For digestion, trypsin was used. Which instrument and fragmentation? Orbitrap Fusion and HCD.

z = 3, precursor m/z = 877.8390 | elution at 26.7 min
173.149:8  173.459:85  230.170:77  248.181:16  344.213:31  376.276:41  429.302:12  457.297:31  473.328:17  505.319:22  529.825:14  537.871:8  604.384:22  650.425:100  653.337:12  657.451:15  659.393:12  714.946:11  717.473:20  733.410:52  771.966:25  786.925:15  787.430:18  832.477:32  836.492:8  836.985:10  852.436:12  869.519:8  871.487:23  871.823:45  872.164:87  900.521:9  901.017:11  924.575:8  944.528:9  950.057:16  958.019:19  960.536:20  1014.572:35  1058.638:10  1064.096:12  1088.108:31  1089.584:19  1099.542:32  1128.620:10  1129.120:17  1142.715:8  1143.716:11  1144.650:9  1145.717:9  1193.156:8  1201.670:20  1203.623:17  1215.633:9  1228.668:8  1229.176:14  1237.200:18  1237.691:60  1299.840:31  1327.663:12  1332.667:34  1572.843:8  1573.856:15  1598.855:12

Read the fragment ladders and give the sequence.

Neutral mass 2630.495 Da (precursor m/z 877.8390, 3+).

From the C-terminus, the y series, with water plus one proton (19.018) as its origin:
y1 376.276: +357.258 = K(+229.16)
y2 505.319: +129.043 = E
y3 604.384: +99.065 = V
y4 717.473: +113.089 = L/I
y? 1299.840: +582.367 = a gap, left open
Difference between MH+ and the last y ion: 1331.66 = a gap, left open

b-ion series, N-terminus onward, starting at 1.007 (a proton):
b1 344.213: +343.206 = N with the terminal +229.16
b2 457.297: +113.084 = L/I
b4 733.410: +276.113 = possibly E + F (order not shown)
b5 832.477: +99.067 = V
b6 960.536: +128.059 = Q
b7 1089.584: +129.048 = E
b8 1203.623: +114.039 = N
b9 1332.667: +129.044 = E

Together the steps give [TMT6plex]-NL<276.113>VQENE<582.367>LVEK[TMT6plex], with each open stretch written as its mass. Leu and Ile weigh the same, so both are written L.

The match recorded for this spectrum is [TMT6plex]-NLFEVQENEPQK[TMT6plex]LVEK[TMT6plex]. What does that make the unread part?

FE accounts for the 276.113 gap (calc. 276.111).
PQK[TMT6plex] accounts for the 582.367 gap (calc. 582.369).
Peptide mass: 2630.489 Da (calculated).

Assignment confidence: 99%
Fragment matches: 230.170 = cleaved tag; 344.213 = b1; 376.276 = y1; 429.302 = a2; 457.297 = b2; 505.319 = y2; 537.871 = y5(2+); 604.384 = y3; 650.425 = y7(2+); 714.946 = y8(2+); 717.473 = y4; 733.410 = b4; 771.966 = y9(2+); 832.477 = b5; 836.492 = y10(2+); 872.164 = precursor-17(3+); 900.521 = y11(2+); 901.017 = y11(2+) 13C; 924.575 = internal PQK[TMT6plex]LVE; 950.057 = y12(2+); 958.019 = b12(2+); 960.536 = b6; 1014.572 = b13(2+); 1064.096 = b14(2+); 1088.108 = y14(2+); 1089.584 = b7; 1128.620 = b15(2+); 1129.120 = b15(2+) 13C; 1144.650 = y15(2+); 1203.623 = b8; 1299.840 = y7; 1332.667 = b9